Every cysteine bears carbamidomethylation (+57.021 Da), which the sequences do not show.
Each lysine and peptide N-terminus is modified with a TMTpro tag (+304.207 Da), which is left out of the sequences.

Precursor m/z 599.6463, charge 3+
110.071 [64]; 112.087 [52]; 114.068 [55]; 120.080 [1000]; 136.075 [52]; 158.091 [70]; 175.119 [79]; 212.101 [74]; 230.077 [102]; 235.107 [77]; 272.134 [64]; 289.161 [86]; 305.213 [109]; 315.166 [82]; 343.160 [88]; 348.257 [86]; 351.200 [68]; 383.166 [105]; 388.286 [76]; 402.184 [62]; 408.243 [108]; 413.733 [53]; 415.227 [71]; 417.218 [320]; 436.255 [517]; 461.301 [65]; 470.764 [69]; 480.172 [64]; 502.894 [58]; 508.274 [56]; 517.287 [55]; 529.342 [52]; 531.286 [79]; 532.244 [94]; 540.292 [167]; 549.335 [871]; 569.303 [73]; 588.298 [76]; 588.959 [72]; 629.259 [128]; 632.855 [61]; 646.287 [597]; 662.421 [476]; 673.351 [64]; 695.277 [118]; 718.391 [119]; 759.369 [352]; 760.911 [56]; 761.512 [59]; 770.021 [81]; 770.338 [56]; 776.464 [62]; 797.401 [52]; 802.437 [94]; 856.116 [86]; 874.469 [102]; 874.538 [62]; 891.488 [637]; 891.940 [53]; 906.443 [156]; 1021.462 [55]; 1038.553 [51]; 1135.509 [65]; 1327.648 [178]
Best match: MLLNDFLNDQNR (confidence 99%)
Modified residues: only the fixed ones | Elemental formula: C71[13C]7H126N20[15N]2O24S | Monoisotopic mass: 1795.9212 Da | Share of listed intensity explained: 67% | Bonds covered: 11 of 11 | Precursor neutral mass: 1795.917 Da | Stretches of unproven order: none
Peak assignments:
mz,ion
112.09,imm(R-17)
120.08,imm(F)
158.09,y1-17
175.12,y1
230.08,int(ND)
272.13,y2-17
289.16,y2
305.21,cleaved tag
343.16,int(LND)
417.22,y3
436.26,b1
532.24,y4
549.34,b2
629.26,y5-17
646.29,y5
662.42,b3
759.37,y6
776.46,b4
874.47,b5-17
891.49,b5
906.44,y7
1021.46,y8
1038.55,b6
1135.51,y9

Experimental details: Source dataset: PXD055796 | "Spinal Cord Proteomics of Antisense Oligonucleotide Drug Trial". Sample origin: Homo sapiens. Recorded for this sample: run type: fraction series; material: spinal cord tissue; extract: high-pH reversed-phase peptide fraction; fraction: 05. The peptides result from digestion with trypsin. Spectra were recorded on Orbitrap Astral using HCD fragmentation.